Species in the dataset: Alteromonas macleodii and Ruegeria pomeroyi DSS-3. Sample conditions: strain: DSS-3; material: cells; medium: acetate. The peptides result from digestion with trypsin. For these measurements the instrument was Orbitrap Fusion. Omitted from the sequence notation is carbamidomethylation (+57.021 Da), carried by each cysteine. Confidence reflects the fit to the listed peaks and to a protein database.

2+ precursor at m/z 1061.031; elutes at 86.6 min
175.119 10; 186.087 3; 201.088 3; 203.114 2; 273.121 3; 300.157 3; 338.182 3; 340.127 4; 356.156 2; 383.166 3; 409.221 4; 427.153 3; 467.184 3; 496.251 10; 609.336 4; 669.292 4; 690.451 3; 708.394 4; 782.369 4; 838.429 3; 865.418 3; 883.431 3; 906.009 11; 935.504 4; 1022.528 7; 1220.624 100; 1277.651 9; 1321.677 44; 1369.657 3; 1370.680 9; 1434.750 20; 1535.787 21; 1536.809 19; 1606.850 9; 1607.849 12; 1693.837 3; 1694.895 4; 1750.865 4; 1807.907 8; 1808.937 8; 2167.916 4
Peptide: GGAQGGSATLTPTGQEVLSAYR
Posterior probability: 0.99
Also possible: none close
Formula: C89H145N27O33 | Bond coverage: 14 of 21 | From protein: Molybdenum-binding transcriptional regulator, ModE family (SPO0700, Q5LVK1) | Protein positions: 91-112 | Protein's organism: Ruegeria pomeroyi | Order not fixed by the main ion series: G1-A3, G5-S7, P12-T13, G14-E16
Ions assigned: y1 = 175.119, b3 = 186.087, int(GGSA) = 273.121, int(TPT) = 300.157, y2 = 338.182, y3 = 409.221, y4 = 496.251, y5 = 609.336, b9-H2O = 669.292, y6 = 708.394, b10-H2O = 782.369, y16-H2O++ = 838.429, b11-H2O = 883.431, y9 = 1022.528, y11 = 1220.624, y12 = 1321.677, y13 = 1434.750, y14 = 1535.787, y15 = 1606.850, y15 13C = 1607.849, y18 = 1807.907